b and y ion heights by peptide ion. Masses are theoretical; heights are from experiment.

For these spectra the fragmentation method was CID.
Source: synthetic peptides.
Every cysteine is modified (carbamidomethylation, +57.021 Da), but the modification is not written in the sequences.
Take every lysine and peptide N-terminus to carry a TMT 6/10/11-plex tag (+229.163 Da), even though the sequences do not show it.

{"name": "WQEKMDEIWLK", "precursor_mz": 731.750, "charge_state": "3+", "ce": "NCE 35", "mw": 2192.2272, "productMz": [376.276, 416.250, 489.360, 515.808, 516.800, 544.308, 581.328, 582.320, 638.842, 673.351, 675.439, 703.363, 759.905, 760.949, 788.523, 825.470, 852.945, 889.500, 909.487, 917.566, 1030.609, 1032.593, 1163.633, 1276.676], "rel_int": [190, 40, 140, 40, 20, 30, 40, 20, 1000, 70, 240, 490, 310, 140, 110, 50, 220, 50, 130, 310, 10, 40, 20, 20], "label": ["y1+", "b1+", "y2+", "b4++", "y6++", "b2+", "b5++", "y7++", "b6++", "b3+", "y3+", "b7++", "b8++", "y8++", "y4+", "y9++", "b9++", "y10++", "b10++", "y5+", "b4+", "y6+", "y7+", "b6+"]}

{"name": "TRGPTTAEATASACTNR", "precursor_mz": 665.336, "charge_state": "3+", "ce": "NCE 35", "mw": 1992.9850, "productMz": [272.674, 289.162, 331.218, 371.724, 390.210, 422.248, 440.701, 457.766, 476.219, 487.319, 522.288, 544.340, 550.240, 557.806, 608.330, 621.277, 626.783, 641.393, 643.849, 687.365, 708.309, 722.883, 725.833, 779.346, 802.899, 832.394, 843.489, 853.422, 880.394, 910.444, 914.526, 951.431, 1043.568, 1080.474, 1114.605, 1151.511, 1215.653, 1252.559], "rel_int": [20, 20, 10, 30, 70, 90, 100, 60, 20, 20, 1000, 90, 190, 680, 690, 280, 70, 20, 220, 300, 530, 140, 50, 400, 110, 40, 20, 50, 350, 270, 40, 250, 50, 50, 30, 30, 10, 10], "label": ["b3++", "y2+", "b1+", "b5++", "y3+", "b6++", "y8++", "b7++", "y9++", "b2+", "b8++", "b3+", "y4+", "b9++", "b10++", "y5+", "y12++", "b4+", "b11++", "b12++", "y6+", "b13++", "y14++", "y7+", "b14++", "y16++", "b6+", "b15++", "y8+", "b16++", "b7+", "y9+", "b8+", "y10+", "b9+", "y11+", "b10+", "y12+"]}

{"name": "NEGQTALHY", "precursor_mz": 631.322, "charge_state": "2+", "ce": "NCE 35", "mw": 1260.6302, "productMz": [319.140, 432.224, 473.256, 503.261, 530.277, 540.785, 604.309, 658.336, 759.383, 789.389, 830.421, 943.505], "rel_int": [300, 60, 40, 20, 10, 670, 20, 40, 60, 30, 270, 1000], "label": ["y2+", "y3+", "b2+", "y4+", "b3+", "b8++", "y5+", "b4+", "b5+", "y7+", "b6+", "b7+"]}

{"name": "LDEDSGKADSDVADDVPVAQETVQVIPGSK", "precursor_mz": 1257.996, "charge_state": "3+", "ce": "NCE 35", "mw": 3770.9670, "productMz": [376.276, 458.281, 463.308, 520.329, 587.324, 617.382, 637.853, 695.367, 702.351, 730.466, 738.883, 789.383, 796.396, 829.534, 841.488, 845.930, 846.404, 881.449, 938.962, 957.593, 996.476, 1041.568, 1046.010, 1056.661, 1094.536, 1144.071, 1148.615, 1157.709, 1179.589, 1192.131, 1203.662, 1243.619, 1274.699, 1286.752, 1308.140, 1358.664, 1389.726, 1408.198, 1414.810, 1463.792, 1472.227, 1476.758, 1485.847, 1521.761, 1535.819, 1578.303, 1584.916, 1591.785, 1593.333, 1626.830, 1657.854, 1681.969, 1690.854, 1698.857, 1761.891, 1781.037, 1876.918, 1896.064, 1991.945], "rel_int": [30, 70, 20, 20, 20, 930, 10, 120, 210, 300, 20, 50, 260, 110, 50, 40, 20, 40, 240, 150, 740, 20, 470, 60, 20, 180, 40, 100, 130, 10, 20, 40, 10, 60, 150, 80, 100, 210, 70, 30, 300, 20, 70, 530, 190, 1000, 30, 60, 20, 10, 60, 180, 40, 30, 20, 100, 40, 80, 60], "label": ["y1+", "b2+", "y2+", "y3+", "b3+", "y4+", "b8++", "b9++", "b4+", "y5+", "b10++", "b5+", "b11++", "y6+", "y14++", "b12++", "b6+", "b13++", "b14++", "y7+", "b15++", "y18++", "b16++", "y8+", "b17++", "b18++", "y20++", "y9+", "b19++", "y21++", "b7+", "b20++", "b8+", "y10+", "b21++", "b22++", "b9+", "b23++", "y11+", "y24++", "b24++", "b10+", "y12+", "b25++", "y26++", "b26++", "y13+", "b11+", "y27++", "b27++", "y28++", "y14+", "b12+", "b29++", "b13+", "y15+", "b14+", "y16+", "b15+"]}

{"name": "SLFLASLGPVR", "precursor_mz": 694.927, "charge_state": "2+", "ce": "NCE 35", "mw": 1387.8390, "productMz": [271.176, 314.692, 317.202, 371.240, 428.262, 430.286, 541.346, 577.355, 628.378, 690.439, 699.415, 761.476, 812.499, 848.508, 959.567, 961.592, 1018.613, 1072.651, 1115.666, 1214.735], "rel_int": [20, 30, 480, 50, 190, 490, 140, 1000, 310, 20, 490, 570, 600, 530, 780, 210, 580, 460, 10, 180], "label": ["y5++", "y6++", "b1+", "y3+", "y4+", "b2+", "y5+", "b3+", "y6+", "b4+", "y7+", "b5+", "y8+", "b6+", "y9+", "b7+", "b8+", "y10+", "b9+", "b10+"]}

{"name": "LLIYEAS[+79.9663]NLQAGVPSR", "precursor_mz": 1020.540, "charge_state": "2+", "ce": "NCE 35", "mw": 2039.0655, "productMz": [343.254, 359.204, 414.240, 456.338, 458.272, 471.262, 515.294, 554.761, 569.422, 586.331, 590.280, 654.801, 714.389, 732.486, 736.332, 792.875, 827.473, 849.417, 861.528, 932.565, 941.516, 1099.564, 1108.515, 1179.552, 1213.607, 1308.594, 1326.691, 1454.749, 1471.658, 1525.786, 1582.808, 1584.742, 1681.876, 1697.826, 1778.929, 1865.961], "rel_int": [410, 730, 30, 950, 110, 20, 330, 40, 1000, 570, 30, 40, 680, 600, 70, 100, 270, 80, 1000, 610, 860, 90, 250, 200, 80, 140, 200, 250, 310, 160, 120, 470, 650, 100, 10, 50], "label": ["b1+", "y3+", "y8++", "b2+", "y4+", "y9++", "y5+", "y10++", "b3+", "y6+", "y11++", "y12++", "y7+", "b4+", "y13++", "y14++", "y8+", "y15++", "b5+", "b6+", "y9+", "b7+", "y10+", "y11+", "b8+", "y12+", "b9+", "b10+", "y13+", "b11+", "b12+", "y14+", "b13+", "y15+", "b14+", "b15+"]}

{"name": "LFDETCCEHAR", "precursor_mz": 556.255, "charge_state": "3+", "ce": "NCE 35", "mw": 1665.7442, "productMz": [175.119, 192.111, 246.156, 336.648, 343.254, 383.215, 416.663, 467.187, 490.323, 512.258, 531.708, 589.222, 605.350, 662.756, 672.288, 711.305, 734.392, 746.824, 832.319, 835.440, 933.367, 995.471, 1284.544], "rel_int": [51, 34, 153, 68, 68, 271, 237, 339, 1000, 356, 237, 34, 678, 34, 661, 322, 661, 136, 356, 271, 51, 68, 51], "label": ["y1+", "y3++", "y2+", "y5++", "b1+", "y3+", "y6++", "y7++", "b2+", "y4+", "y8++", "y9++", "b3+", "y10++", "y5+", "b9++", "b4+", "b10++", "y6+", "b5+", "y7+", "b6+", "b8+"]}

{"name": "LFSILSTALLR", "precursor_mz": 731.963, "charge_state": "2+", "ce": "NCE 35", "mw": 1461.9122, "productMz": [288.203, 343.254, 401.287, 472.324, 487.306, 490.323, 573.372, 577.355, 660.404, 690.439, 773.488, 803.523, 886.572, 890.555, 973.604, 991.603, 1062.640, 1120.672, 1175.724, 1288.808], "rel_int": [30, 460, 40, 80, 100, 330, 160, 370, 430, 580, 440, 420, 230, 210, 750, 130, 240, 1000, 260, 160], "label": ["y2+", "b1+", "y3+", "y4+", "y9++", "b2+", "y5+", "b3+", "y6+", "b4+", "y7+", "b5+", "y8+", "b6+", "y9+", "b7+", "b8+", "y10+", "b9+", "b10+"]}

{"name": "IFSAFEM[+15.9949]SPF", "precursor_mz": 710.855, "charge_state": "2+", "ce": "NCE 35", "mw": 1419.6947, "productMz": [263.139, 343.254, 350.171, 490.323, 497.206, 577.355, 626.249, 648.392, 773.317, 795.460, 844.355, 924.503, 931.387, 1071.538, 1078.455, 1158.570], "rel_int": [400, 40, 140, 60, 60, 30, 80, 120, 80, 230, 10, 210, 50, 300, 50, 1000], "label": ["y2+", "b1+", "y3+", "b2+", "y4+", "b3+", "y5+", "b4+", "y6+", "b5+", "y7+", "b6+", "y8+", "b7+", "y9+", "b8+"]}

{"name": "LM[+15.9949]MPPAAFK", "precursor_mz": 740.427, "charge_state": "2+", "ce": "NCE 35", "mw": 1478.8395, "productMz": [343.254, 376.276, 381.739, 430.266, 490.290, 523.344, 594.381, 621.330, 665.418, 718.383, 762.471, 859.524, 886.473, 957.510, 990.564, 1104.578, 1137.600], "rel_int": [160, 110, 10, 90, 200, 120, 110, 300, 30, 70, 120, 1000, 40, 60, 170, 60, 90], "label": ["b1+", "y1+", "y5++", "y6++", "b2+", "y2+", "y3+", "b3+", "y4+", "b4+", "y5+", "y6+", "b6+", "b7+", "y7+", "b8+", "y8+"]}

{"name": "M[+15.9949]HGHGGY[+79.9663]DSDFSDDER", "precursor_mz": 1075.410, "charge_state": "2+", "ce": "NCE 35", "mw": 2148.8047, "productMz": [304.162, 377.206, 419.188, 485.691, 514.265, 543.205, 571.286, 590.726, 621.247, 634.242, 664.719, 691.755, 708.345, 721.741, 765.366, 768.316, 790.270, 808.806, 818.781, 822.388, 866.319, 883.343, 887.310, 923.833, 970.375, 988.354, 1085.402, 1180.444, 1267.476, 1328.431, 1382.503, 1385.453, 1442.474, 1529.572, 1579.533, 1636.555, 1731.631, 1846.658, 1975.700], "rel_int": [190, 70, 190, 20, 70, 40, 200, 40, 110, 30, 70, 40, 150, 30, 70, 950, 70, 120, 50, 10, 20, 150, 40, 110, 1000, 390, 100, 520, 30, 80, 490, 40, 300, 80, 80, 50, 220, 360, 40], "label": ["y2+", "b1+", "y3+", "y8++", "b2+", "y9++", "b3+", "b8++", "y5+", "b9++", "y10++", "b10++", "b4+", "y12++", "b5+", "y6+", "y13++", "b12++", "y14++", "b6+", "b13++", "y7+", "y15++", "b14++", "y8+", "b15++", "y9+", "b8+", "b9+", "y10+", "b10+", "y11+", "y12+", "b11+", "y13+", "y14+", "b13+", "b14+", "b15+"]}